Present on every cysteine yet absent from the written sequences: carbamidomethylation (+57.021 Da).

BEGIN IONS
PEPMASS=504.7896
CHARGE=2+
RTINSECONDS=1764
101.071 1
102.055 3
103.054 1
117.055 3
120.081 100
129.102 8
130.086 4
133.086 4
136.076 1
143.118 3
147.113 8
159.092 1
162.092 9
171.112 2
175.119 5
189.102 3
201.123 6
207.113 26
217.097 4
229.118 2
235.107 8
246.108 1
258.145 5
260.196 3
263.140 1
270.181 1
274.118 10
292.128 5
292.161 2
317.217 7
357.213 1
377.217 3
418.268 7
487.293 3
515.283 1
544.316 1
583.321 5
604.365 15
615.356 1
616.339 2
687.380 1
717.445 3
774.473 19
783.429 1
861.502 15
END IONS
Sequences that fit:
  FSGLVSTGLK	very high, 99%
Protein match: Elongation factor 2 (EEF2, P13639)
Residues: 417-426
Observed mass: 1007.565 Da
Order taken from the database: V5-S6
Peak identities:
120.081  imm F
129.102  y1-H2O
130.086  y1-NH3
143.118  internal GL-CO
147.113  y1
171.112  internal GL
207.113  a2
217.097  b2-H2O
235.107  b2
246.108  internal STG
258.145  internal SGL
260.196  y2
270.181  internal GLV
274.118  b3-H2O
292.128  b3
317.217  y3
357.213  internal SGLV
418.268  y4
487.293  y5-H2O
604.365  y6
717.445  y7
774.473  y8
861.502  y9

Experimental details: The origin of the sample is Homo sapiens. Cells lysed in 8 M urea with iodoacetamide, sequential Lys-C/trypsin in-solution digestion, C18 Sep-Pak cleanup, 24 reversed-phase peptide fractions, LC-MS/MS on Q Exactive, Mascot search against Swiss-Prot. The sample: run type: fraction series; strain: HCCLM3; material: cells; health: hepatocellular carcinoma; method: Q Exactive, data-dependent LC-MS/MS. Ions fragmented via HCD.